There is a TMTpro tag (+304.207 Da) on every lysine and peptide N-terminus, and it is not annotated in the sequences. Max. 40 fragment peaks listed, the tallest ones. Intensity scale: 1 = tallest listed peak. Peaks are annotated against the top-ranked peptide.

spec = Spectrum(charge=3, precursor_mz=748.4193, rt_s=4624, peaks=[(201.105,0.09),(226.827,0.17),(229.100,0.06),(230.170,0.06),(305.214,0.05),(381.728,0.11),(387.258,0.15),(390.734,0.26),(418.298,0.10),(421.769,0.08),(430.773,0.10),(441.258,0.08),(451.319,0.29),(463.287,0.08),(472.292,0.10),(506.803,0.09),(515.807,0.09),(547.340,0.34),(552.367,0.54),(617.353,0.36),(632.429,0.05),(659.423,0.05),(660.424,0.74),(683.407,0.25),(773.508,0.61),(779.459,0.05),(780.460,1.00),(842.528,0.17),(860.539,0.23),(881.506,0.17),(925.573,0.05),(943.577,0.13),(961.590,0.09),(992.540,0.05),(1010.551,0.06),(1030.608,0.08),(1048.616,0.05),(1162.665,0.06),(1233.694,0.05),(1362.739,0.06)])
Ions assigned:
201.105: internal PM-CO
229.100: internal PM
305.214: cleaved tag
381.728: y4-H2O 2+
390.734: y4 2+
418.298: b1
441.258: y5 2+
451.319: y1
547.340: b2
552.367: y2
632.429: a3
660.424: b3
683.407: y3
773.508: b4
780.460: y4
842.528: b5-H2O
860.539: b5
881.506: y5
943.577: b6-H2O
961.590: b6
992.540: y6-H2O
1010.551: y6
1030.608: b7-H2O
1048.616: b7
1162.665: b8
1233.694: b9
1362.739: b10
Assignment: LEILSTSNAETPMTK [firm, 99%]
Molecular formula: C85[13C]14H169N19[15N]4O32S
Error: -0.7 ppm
Explained intensity: 80%
Species: Bdellovibrio bacteriovorus
Residues whose order the peaks leave open: none

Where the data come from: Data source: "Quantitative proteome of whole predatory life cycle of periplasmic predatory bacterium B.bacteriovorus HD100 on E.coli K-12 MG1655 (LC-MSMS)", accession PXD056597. The biological material was derived from Bdellovibrio bacteriovorus HD100. Conditions of this sample: strain: HD100 and K-12 MG1655; material: cell pellet; genotype: wild type; medium: Ca/HEPES buffer. Digestion enzyme: trypsin. Acquisition instrument: Orbitrap Fusion Lumos.